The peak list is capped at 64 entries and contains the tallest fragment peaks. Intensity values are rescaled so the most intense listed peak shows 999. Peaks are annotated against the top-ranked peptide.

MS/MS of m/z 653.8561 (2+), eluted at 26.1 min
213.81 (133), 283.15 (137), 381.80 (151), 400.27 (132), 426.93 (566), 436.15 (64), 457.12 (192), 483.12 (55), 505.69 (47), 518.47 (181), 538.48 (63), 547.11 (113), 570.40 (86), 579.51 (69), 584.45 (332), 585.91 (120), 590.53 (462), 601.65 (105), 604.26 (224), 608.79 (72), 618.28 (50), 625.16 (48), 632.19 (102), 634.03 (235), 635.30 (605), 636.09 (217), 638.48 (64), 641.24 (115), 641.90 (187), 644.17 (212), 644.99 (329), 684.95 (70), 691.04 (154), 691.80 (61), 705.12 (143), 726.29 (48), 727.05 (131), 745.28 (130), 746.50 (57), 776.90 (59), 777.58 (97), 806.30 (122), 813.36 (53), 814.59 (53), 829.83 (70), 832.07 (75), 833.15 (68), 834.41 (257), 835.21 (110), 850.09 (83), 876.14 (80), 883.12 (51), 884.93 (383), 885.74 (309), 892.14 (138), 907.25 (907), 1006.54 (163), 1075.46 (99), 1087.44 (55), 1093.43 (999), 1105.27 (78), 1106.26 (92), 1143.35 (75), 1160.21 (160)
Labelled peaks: {"213.81": "b2", "283.15": "b3-H2O", "400.27": "y4 or b4", "457.12": "y5", "483.12": "b5-H2O", "547.11": "y11++", "604.26": "y6", "644.99": "prec-H2O++", "705.12": "y7", "806.30": "y8", "850.09": "b8", "907.25": "y9 or b9", "1006.54": "y10", "1075.46": "y11-H2O", "1093.43": "y11", "1143.35": "b12-NH3", "1160.21": "b12"}
Suggested sequence: NVSVTTTFGPGVK (99%)
Modifications: none | Molecular formula: C58H95N15O19 | Mass error: +3.7 ppm | Backbone bonds with an ion: 7 of 12 | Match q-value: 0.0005 | Order not shown by the fragments: N1-V2, V4-T5, G9-V12

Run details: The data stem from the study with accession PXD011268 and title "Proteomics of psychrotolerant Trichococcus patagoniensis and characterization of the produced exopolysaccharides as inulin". Taxonomy: Trichococcus patagoniensis. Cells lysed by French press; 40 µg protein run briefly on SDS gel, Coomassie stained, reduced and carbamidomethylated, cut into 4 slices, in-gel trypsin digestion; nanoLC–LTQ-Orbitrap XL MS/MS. The sample: strain: DSM 18806T; material: cells; treatment: growth at 30 °C; extract: French press lysate, in-gel tryptic digest; fraction: gel slice d. The protein sample was treated with trypsin for digestion. MS2 fragmentation method: CID. Low-resolution MS/MS; allow 0.5 m/z on fragment masses.